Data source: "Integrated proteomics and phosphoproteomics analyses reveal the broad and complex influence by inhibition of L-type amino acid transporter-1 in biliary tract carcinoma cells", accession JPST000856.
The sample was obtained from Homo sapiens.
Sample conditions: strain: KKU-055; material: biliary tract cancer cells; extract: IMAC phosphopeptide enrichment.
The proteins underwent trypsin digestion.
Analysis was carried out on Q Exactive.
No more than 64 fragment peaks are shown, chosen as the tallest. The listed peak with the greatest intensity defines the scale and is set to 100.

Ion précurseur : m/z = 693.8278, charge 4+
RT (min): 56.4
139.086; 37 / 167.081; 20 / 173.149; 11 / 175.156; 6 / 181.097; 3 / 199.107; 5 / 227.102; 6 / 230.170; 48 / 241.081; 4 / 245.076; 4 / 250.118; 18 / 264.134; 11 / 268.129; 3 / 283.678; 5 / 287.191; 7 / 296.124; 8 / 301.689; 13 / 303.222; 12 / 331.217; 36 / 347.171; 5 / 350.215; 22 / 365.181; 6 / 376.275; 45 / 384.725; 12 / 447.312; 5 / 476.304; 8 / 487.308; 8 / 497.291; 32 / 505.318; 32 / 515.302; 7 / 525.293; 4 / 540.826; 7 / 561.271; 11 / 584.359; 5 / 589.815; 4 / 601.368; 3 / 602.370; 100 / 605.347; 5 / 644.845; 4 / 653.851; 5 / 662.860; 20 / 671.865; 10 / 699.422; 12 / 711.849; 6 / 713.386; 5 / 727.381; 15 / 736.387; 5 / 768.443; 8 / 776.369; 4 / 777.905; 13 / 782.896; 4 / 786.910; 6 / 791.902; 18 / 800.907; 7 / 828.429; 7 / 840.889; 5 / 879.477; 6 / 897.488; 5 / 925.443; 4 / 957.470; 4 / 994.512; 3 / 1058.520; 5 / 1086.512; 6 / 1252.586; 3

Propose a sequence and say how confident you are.
1. [TMT6plex]-TPS[Phospho]PK[TMT6plex]EEDEEPES[Phospho]PPEK[TMT6plex]	99%

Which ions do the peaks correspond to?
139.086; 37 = ? / 167.081; 20 = ? / 173.149; 11 = ? / 175.156; 6 = ? / 181.097; 3 = ? / 199.107; 5 = EP-CO internal / 227.102; 6 = EP internal / 230.170; 48 = tag ion / 241.081; 4 = ? / 245.076; 4 = ED internal / 250.118; 18 = ? / 264.134; 11 = ? / 268.129; 3 = ? / 283.678; 5 = ? / 287.191; 7 = ? / 296.124; 8 = ? / 301.689; 13 = y3(2+) / 303.222; 12 = a1 / 331.217; 36 = b1 / 347.171; 5 = ? / 350.215; 22 = y4(2+) / 365.181; 6 = ? / 376.275; 45 = y1 / 384.725; 12 = y5-H3PO4(2+) / 447.312; 5 = ? / 476.304; 8 = b5-H3PO4(2+) / 487.308; 8 = y2-H2O / 497.291; 32 = b3-H3PO4 / 505.318; 32 = y2 / 515.302; 7 = ? / 525.293; 4 = b5(2+) / 540.826; 7 = b6-H3PO4(2+) / 561.271; 11 = ? / 584.359; 5 = y3-H2O / 589.815; 4 = b6(2+) / 601.368; 3 = ? / 602.370; 100 = y3 / 605.347; 5 = b7-H3PO4(2+) / 644.845; 4 = ? / 653.851; 5 = ? / 662.860; 20 = b8-H3PO4(2+) / 671.865; 10 = ? / 699.422; 12 = y4 / 711.849; 6 = b8(2+) / 713.386; 5 = ? / 727.381; 15 = b9-H3PO4(2+) / 736.387; 5 = ? / 768.443; 8 = y5-H3PO4 / 776.369; 4 = b9(2+) / 777.905; 13 = ? / 782.896; 4 = ? / 786.910; 6 = ? / 791.902; 18 = b10-H3PO4(2+) / 800.907; 7 = ? / 828.429; 7 = PK[TMT6plex]EED internal / 840.889; 5 = b10(2+) / 879.477; 6 = ? / 897.488; 5 = y6-H3PO4 / 925.443; 4 = ? / 957.470; 4 = PK[TMT6plex]EEDE internal / 994.512; 3 = ? / 1058.520; 5 = ? / 1086.512; 6 = ? / 1252.586; 3 = ?

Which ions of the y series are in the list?
y1, y2, y3 and y4.